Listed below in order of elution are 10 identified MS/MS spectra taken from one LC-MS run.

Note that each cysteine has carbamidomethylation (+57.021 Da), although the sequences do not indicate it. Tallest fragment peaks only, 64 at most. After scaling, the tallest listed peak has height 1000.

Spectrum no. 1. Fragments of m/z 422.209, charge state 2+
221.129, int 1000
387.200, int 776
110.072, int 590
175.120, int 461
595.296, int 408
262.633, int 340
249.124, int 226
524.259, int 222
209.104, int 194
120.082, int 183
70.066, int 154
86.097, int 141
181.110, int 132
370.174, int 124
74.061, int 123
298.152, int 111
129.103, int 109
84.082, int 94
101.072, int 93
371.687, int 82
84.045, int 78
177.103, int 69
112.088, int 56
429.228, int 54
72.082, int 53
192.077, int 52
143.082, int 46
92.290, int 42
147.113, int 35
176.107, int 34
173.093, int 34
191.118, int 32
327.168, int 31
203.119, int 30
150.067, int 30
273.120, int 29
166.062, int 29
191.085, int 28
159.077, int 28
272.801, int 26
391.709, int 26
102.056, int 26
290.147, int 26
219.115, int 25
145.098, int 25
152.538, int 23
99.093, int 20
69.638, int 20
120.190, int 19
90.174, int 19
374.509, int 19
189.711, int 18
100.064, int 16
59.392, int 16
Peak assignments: y(1) +R (175.120), y(2) +D (290.147), y(3) +P (387.200), y(4) +H (524.259), y(4) 2+ (262.633), y(5) +A (595.296), y(5) 2+ (298.152), y(6) 2+ +F (371.687), b(2) +TF (249.124), y(2)-NH3 (273.120), y(3)-NH3 (370.174), a(1) (74.061), a(2) (221.129), internal AH-CO (181.110), internal FA-CO (191.118), internal AH (209.104), internal FA (219.115), immonium P (70.066), immonium H (110.072), immonium R-NH3 (112.088), immonium F (120.082)
Candidate: TFAHPDR (prob. 99%)
Bonds covered: 6 of 6 | Taxon: Gibberella zeae | Neutral mass: 842.403 Da

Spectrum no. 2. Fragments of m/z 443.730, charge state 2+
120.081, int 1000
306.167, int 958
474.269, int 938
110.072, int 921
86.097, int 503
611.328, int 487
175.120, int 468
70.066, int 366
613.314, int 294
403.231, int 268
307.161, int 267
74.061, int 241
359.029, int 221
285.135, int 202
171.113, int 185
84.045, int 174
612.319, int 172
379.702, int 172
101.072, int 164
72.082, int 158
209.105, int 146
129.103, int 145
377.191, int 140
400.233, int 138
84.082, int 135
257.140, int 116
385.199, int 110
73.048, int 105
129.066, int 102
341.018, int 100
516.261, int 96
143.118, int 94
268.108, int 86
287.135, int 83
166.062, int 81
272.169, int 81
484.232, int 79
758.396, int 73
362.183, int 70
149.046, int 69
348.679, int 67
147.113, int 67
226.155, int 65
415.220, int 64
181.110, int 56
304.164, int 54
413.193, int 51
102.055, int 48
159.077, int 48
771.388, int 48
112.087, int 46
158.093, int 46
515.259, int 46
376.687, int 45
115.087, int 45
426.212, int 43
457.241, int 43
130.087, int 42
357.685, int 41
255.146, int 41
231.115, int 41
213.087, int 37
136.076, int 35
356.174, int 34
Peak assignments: y(1) +R (175.120), y(2) +E (304.164), y(3) +V (403.231), y(4) +A (474.269), y(5) +H (611.328), y(5) 2+ (306.167), y(6) +F (758.396), y(6) 2+ (379.702), y(7) 2+ +A (415.220), b(2) +GA (129.066), b(4) +FH (413.193), b(5) +A (484.232), y(1)-NH3 (158.093), y(2)-NH3 (287.135), y(4)-NH3 (457.241), a(2) (101.072), a(4) (385.199), internal AV-CO (143.118), internal AV (171.113), internal HA-CO (181.110), internal HA (209.105), internal FH-CO (257.140), internal FH (285.135), internal AFH (356.174), immonium V (72.082), immonium E-H2O (84.045), immonium E (102.055), immonium H (110.072), immonium R-NH3 (112.087), immonium F (120.081)
Candidate: GAFHAVER (prob. 99%)
Bonds covered: 7 of 7 | Taxon: Gibberella zeae | Neutral mass: 885.445 Da

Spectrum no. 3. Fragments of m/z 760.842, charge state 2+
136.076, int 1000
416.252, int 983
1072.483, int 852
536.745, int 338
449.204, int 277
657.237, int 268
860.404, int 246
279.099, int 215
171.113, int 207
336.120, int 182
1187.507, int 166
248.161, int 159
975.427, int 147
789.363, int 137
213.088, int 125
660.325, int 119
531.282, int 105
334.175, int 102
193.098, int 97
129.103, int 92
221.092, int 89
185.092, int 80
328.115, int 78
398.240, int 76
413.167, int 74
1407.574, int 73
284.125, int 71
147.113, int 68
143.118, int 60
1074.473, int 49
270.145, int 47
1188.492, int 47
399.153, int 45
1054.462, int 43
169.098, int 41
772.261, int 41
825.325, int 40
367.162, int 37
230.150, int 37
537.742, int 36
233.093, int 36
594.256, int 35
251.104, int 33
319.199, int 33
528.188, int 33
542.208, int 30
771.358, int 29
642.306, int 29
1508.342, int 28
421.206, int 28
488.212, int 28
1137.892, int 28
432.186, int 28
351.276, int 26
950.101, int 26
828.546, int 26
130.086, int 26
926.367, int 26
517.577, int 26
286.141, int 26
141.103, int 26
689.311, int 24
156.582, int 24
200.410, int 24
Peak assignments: y(1) +K (147.113), y(2) +T (248.161), y(3) +A (319.199), y(4) +P (416.252), y(5) +D (531.282), y(6) +E (660.325), y(7) +E (789.363), y(8) +A (860.404), y(9) +D (975.427), y(9) 2+ (488.212), y(10) +P (1072.483), y(10) 2+ (536.745), y(11) +D (1187.507), y(11) 2+ (594.256), b(2) +LG (171.113), b(3) +Y (334.175), b(4) +D (449.204), y(1)-H2O (129.103), y(1)-NH3 (130.086), y(2)-H2O (230.150), y(4)-H2O (398.240), y(6)-H2O (642.306), y(7)-H2O (771.358), y(10)-H2O (1054.462), a(2) (143.118), a(4) (421.206), internal PA-CO (141.103), internal PA (169.098), internal DP-CO (185.092), internal GY-CO (193.098), internal DP (213.088), internal GY (221.092), internal YD-CO (251.104), internal PAT (270.145), internal YD (279.099), internal PDA (284.125), internal DPD (328.115), internal GYD (336.120), internal DPDA (399.153), internal PDAE (413.167), internal PDAEE (542.208), internal PDAEED (657.237), immonium Y (136.076)
Candidate: LGYDPDAEEDPATK (prob. 99%)
Bonds covered: 12 of 13 | Taxon: Gibberella zeae | Neutral mass: 1519.669 Da

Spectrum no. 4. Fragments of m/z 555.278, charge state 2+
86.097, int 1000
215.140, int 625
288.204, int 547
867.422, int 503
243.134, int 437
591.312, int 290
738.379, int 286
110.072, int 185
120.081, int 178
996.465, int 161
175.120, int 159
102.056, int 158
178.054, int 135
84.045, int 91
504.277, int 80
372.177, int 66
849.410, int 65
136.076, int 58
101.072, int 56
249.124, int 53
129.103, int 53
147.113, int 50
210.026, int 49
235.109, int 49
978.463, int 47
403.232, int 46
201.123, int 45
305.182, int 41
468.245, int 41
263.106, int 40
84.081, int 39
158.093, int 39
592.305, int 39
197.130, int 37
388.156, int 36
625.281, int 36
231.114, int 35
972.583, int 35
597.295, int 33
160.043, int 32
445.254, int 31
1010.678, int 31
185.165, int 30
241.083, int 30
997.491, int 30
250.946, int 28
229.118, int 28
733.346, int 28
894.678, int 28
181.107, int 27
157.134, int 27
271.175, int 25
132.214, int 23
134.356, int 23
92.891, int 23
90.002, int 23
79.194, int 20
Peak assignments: y(1) +R (175.120), y(2) +L (288.204), y(3) +D (403.232), y(4) +T (504.277), y(5) +S (591.312), y(6) +F (738.379), y(7) +E (867.422), y(8) +E (996.465), b(2) +LE (243.134), b(3) +E (372.177), y(1)-NH3 (158.093), y(2)-NH3 (271.175), y(7)-H2O (849.410), y(8)-H2O (978.463), a(2) (215.140), internal DL-CO (201.123), internal DL (229.118), internal FS (235.109), immonium E-H2O (84.045), immonium L/I (86.097), immonium E (102.056), immonium F (120.081)
Candidate: LEEFSTDLR (prob. 99%)
Bonds covered: 8 of 8 | Taxon: Gibberella zeae | Neutral mass: 1108.541 Da

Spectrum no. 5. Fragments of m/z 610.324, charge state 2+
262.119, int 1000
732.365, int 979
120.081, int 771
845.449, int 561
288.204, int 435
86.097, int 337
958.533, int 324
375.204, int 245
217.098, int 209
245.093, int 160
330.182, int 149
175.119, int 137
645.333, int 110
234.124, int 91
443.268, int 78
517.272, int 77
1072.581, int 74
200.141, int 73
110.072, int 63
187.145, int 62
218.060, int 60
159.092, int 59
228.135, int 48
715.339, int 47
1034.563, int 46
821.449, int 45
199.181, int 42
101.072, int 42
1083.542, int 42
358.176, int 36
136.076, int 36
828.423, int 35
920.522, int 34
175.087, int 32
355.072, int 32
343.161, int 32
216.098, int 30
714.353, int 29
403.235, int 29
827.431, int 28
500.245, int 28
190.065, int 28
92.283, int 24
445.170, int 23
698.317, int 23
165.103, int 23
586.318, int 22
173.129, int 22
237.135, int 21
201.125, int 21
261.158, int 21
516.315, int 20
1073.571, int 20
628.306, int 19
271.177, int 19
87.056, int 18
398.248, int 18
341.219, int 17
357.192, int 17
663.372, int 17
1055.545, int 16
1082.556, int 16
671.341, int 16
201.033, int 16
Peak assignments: y(1) +R (175.119), y(2) +L (288.204), y(3) +D (403.235), y(4) +N (517.272), y(5) +Q (645.333), y(6) +S (732.365), y(7) +L (845.449), y(8) +L (958.533), y(9) +N (1072.581), b(2) +FN (262.119), b(3) +L (375.204), y(2)-NH3 (271.177), y(4)-NH3 (500.245), y(5)-NH3 (628.306), y(6)-H2O (714.353), y(6)-NH3 (715.339), y(7)-NH3 (828.423), y(9)-NH3 (1055.545), b(2)-NH3 (245.093), b(3)-H2O (357.192), b(3)-NH3 (358.176), a(2) (234.124), internal LS-CO (173.129), internal NL-CO (200.141), internal LS (201.125), internal SQ (216.098), internal NL (228.135), internal NLL (341.219), internal NDL (343.161), internal SQND (445.170), immonium L/I (86.097), immonium N (87.056), immonium Q (101.072), immonium F (120.081)
Candidate: FNLLSQNDLR (prob. 99%)
Bonds covered: 9 of 9 | Neutral mass: 1218.633 Da

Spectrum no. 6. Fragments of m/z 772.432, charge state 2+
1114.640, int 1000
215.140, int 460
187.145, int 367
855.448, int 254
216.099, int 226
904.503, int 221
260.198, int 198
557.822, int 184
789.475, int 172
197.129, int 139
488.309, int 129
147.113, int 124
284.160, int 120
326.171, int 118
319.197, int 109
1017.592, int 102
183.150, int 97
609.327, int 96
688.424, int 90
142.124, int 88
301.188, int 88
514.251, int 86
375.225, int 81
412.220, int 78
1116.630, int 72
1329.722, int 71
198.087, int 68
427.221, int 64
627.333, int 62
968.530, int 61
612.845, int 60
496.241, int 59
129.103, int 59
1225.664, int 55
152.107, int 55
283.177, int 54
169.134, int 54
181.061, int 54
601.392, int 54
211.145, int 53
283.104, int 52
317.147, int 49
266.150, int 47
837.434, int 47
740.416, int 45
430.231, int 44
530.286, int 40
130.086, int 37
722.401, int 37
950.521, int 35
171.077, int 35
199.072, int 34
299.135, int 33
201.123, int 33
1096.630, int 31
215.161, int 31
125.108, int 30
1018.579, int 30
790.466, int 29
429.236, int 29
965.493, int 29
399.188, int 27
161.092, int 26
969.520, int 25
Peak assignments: y(1) +K (147.113), y(2) +I (260.198), y(3) +D (375.225), y(4) +L (488.309), y(5) +I (601.392), y(6) +S (688.424), y(7) +T (789.475), y(8) +D (904.503), y(9) +L (1017.592), y(10) +P (1114.640), y(10) 2+ (557.822), y(12) +SQ (1329.722), b(2) +LT (215.140), b(4) +SQ (430.231), y(1)-H2O (129.103), y(1)-NH3 (130.086), y(10)-H2O (1096.630), y(11)-NH3 (1225.664), y(11)-H2O 2+ (612.845), b(2)-H2O (197.129), b(3)-H2O (284.160), b(4)-H2O (412.220), a(2) (187.145), internal PL-CO (183.150), internal SQ-H2O (198.087), internal SI (201.123), internal PL (211.145), internal SQ (216.099), internal TSQ-H2O (299.135), internal TSQ (317.147), internal PLD (326.171), internal PLDT (427.221), internal SILD (429.236), internal PLDTS (514.251), internal PLDTSI (627.333)
Candidate: LTSQPLDTSILDIK (prob. 99%)
Bonds covered: 11 of 13 | Taxon: Gibberella zeae | Neutral mass: 1542.849 Da

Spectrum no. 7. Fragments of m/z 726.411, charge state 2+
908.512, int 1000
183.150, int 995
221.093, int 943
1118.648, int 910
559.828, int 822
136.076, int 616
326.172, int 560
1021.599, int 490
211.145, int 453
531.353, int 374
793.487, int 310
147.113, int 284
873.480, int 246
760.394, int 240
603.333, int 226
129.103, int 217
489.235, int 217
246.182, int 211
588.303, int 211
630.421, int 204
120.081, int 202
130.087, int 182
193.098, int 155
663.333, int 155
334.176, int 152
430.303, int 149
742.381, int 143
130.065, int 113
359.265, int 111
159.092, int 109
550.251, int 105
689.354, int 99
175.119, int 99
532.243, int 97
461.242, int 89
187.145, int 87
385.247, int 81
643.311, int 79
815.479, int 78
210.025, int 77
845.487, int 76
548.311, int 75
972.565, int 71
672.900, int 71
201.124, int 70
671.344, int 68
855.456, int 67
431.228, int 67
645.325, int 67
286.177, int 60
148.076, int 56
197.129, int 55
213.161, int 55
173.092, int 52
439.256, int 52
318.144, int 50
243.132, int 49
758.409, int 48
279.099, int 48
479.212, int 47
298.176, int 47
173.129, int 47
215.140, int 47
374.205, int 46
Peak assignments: y(1) +K (147.113), y(2) +V (246.182), y(3) +L (359.265), y(4) +A (430.303), y(5) +T (531.353), y(6) +V (630.421), y(7) +Y (793.487), y(8) +D (908.512), y(9) +L (1021.599), y(10) +P (1118.648), y(10) 2+ (559.828), b(2) +YG (221.093), b(3) +L (334.176), b(4) +P (431.228), y(1)-H2O (129.103), y(1)-NH3 (130.087), a(2) (193.098), internal TA (173.092), internal VT-CO (173.129), internal LP-CO (183.150), internal VT (201.124), internal LP (211.145), internal LV (213.161), internal DY (279.099), internal TAL (286.177), internal PLD (326.172), internal VTAL (385.247), internal LPLD (439.256), internal DYVT (479.212), internal PLDY (489.235), internal PLDYV (588.303), internal PLDYVT (689.354), immonium Y (136.076)
Candidate: YGLPLDYVTALVK (prob. 99%)
Bonds covered: 11 of 12 | Taxon: Gibberella zeae | Neutral mass: 1450.807 Da

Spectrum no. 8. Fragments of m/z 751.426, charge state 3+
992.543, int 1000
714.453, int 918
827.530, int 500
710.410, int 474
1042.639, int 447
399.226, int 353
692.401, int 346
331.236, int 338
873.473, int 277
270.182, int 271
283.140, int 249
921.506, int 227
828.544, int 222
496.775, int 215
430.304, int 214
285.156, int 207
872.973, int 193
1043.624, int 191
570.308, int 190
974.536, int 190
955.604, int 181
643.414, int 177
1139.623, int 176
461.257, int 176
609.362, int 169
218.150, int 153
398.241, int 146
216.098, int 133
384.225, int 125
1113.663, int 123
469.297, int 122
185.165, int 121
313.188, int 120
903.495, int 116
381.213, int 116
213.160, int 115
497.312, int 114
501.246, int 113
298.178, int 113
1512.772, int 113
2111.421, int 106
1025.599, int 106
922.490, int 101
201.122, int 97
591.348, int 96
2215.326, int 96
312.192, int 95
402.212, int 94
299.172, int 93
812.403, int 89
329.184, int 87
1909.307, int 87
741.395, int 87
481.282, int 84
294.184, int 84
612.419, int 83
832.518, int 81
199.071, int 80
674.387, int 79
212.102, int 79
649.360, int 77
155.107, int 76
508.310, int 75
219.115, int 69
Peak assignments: y(2) +AK (218.150), y(3) +L (331.236), y(4) +V (430.304), y(6) +NV (643.414), y(7) +A (714.453), y(8) +I (827.530), y(9) +Q (955.604), y(10) +S (1042.639), y(11) +A (1113.663), b(3) +TPL (312.192), b(4) +S (399.226), b(6) +PL (609.362), b(7) +T (710.410), b(10) +PGG (921.506), b(11) +A (992.543), b(12) +F (1139.623), y(2)-NH3 (201.122), y(10)-NH3 (1025.599), b(3)-H2O (294.184), b(4)-H2O (381.213), b(6)-H2O (591.348), b(7)-H2O (692.401), b(10)-H2O (903.495), b(11)-H2O (974.536), internal VL-CO (185.165), internal PGG (212.102), internal VL (213.160), internal SQ (216.098), internal AF (219.115), internal PGGA (283.140), internal ANV (285.156), internal PLS (298.178), internal IAN (299.172), internal QIA (313.188), internal SQI (329.184), internal ANVV (384.225), internal IANV (398.241), internal PGGAFA (501.246), internal PLSPL (508.310)
Candidate: TPLSPLTPGGAFASQIANVVLAK (prob. 85%) / PTLSPLTPGGAFASQIANVVLAK (prob. 10%)
The peaks leave doubt about the order of one residue pair.
Bonds covered: 15 of 22 | Taxon: Gibberella zeae | Neutral mass: 2251.256 Da

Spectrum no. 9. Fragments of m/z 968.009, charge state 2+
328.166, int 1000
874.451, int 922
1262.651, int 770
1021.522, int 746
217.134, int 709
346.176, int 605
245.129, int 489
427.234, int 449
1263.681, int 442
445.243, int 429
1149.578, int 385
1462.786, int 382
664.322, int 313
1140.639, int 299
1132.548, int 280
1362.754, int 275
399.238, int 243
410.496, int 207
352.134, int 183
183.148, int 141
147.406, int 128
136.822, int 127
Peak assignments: y(5) (664.322), y(7) +PL (874.451), y(8) +F (1021.522), y(9) +Q (1149.578), y(10) +I (1262.651), y(12) +TV (1462.786), y(9)-NH3 (1132.548), internal PFT-H2O (328.166), internal PFT (346.176), internal VPFT (445.243)
Candidate: EVPFTVIQFPLWEAMK (prob. 90%)
Bonds covered: 6 of 15 | Taxon: Gibberella zeae | Neutral mass: 1934.003 Da

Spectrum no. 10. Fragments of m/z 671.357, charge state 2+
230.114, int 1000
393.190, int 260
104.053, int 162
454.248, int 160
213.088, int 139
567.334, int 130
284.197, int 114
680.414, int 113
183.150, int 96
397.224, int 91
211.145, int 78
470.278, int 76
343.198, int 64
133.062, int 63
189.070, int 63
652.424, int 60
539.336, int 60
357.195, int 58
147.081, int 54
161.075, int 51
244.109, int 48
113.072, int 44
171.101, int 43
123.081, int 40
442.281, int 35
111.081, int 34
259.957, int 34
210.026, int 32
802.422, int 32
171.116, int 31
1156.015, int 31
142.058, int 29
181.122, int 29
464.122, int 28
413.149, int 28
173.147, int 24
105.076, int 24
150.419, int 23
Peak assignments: y(1) +N (133.062), y(2) +P (230.114), y(3) +L (343.198), b(2) +GM (189.070), y(2)-NH3 (213.088), a(2) (161.075), internal PI-CO (183.150), internal PI (211.145), internal WG (244.109), internal GII (284.197), internal IWG (357.195), internal PIW (397.224), internal PIWG (454.248), internal IWGI (470.278), internal PIWGII (680.414), immonium M (104.053)
Candidate: GMMPIWGIILPN (prob. 90%)
Bonds covered: 4 of 11 | Taxon: Gibberella zeae | Neutral mass: 1340.699 Da

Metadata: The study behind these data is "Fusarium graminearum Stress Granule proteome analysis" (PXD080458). The sample was taken from Fusarium graminearum. Stress granule-enriched fraction separated by SDS-PAGE; bands excised and trypsin digested; EASY-nLC-1000 with PepMap C18, 90 min gradient; Q Exactive, positive mode, data-dependent top-10 HCD. The protein sample was treated with trypsin for digestion. Acquired on Q Exactive.